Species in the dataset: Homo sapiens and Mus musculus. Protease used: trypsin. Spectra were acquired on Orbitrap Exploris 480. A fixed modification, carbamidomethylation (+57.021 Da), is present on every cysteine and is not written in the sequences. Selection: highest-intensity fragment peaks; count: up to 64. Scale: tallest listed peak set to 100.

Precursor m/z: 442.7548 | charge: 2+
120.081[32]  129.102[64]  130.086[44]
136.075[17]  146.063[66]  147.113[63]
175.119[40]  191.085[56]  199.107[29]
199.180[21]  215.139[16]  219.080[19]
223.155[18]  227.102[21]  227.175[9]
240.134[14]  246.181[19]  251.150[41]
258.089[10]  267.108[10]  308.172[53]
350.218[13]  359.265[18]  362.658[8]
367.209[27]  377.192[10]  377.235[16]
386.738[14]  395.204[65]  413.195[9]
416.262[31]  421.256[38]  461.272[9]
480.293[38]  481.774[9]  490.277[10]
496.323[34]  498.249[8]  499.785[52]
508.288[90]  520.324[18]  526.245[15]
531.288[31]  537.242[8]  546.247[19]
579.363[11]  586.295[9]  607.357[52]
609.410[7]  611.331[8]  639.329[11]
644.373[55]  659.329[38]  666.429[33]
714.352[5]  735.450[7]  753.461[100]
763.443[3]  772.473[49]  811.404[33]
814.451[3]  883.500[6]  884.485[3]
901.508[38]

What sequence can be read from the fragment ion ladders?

Neutral mass 883.495 Da (precursor m/z 442.7548, 2+).

Here is the y series, read from the C-terminus and starting from water plus a proton (19.018):
y1 147.113: +128.095 = K
y2 246.181: +99.068 = V
y3 359.265: +113.084 = L/I
y4 496.323: +137.058 = H
y5 609.410: +113.087 = L/I
y6 666.429: +57.019 = G
y7 753.461: +87.032 = S
From the last y ion to the whole peptide (MH+): 131.04 = M

Starting from a proton (1.007), the b series reads from the N-terminus:
b2 219.080: +218.073 = a gap that fits A + M(+15.99), or M + S (order open)
b(n) 526.245: +307.165 = a gap that this step does not resolve
b(n) 639.329: +113.084 = L/I
The whole peptide (MH+ - H2O) lies 227.16 above the last b ion, matching a gap that fits K + V (order open)

The spectrum matches MSGLHLVK, whose calculated mass is 883.495 Da. Telling L from I takes more than these masses.

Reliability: 0.99
Explained peaks: 753.461 = y_7 | 395.204 = internal SGLH | 129.102 = y_1-H2O | 147.113 = y_1 | 191.085 = a_2 | 308.172 = internal GLH | 130.086 = y_1-NH3 | 421.256 = internal GLHL | 496.323 = y_4 | 666.429 = y_6 | 246.181 = y_2 | 219.080 = b_2 | 359.265 = y_3 | 377.235 = y_7++ | 526.245 = b_5 | 350.218 = internal HLV | 639.329 = b_6 | 258.089 = b_3-H2O | 611.331 = a_6 | 498.249 = a_5 | 609.410 = y_5 | 735.450 = y_7-H2O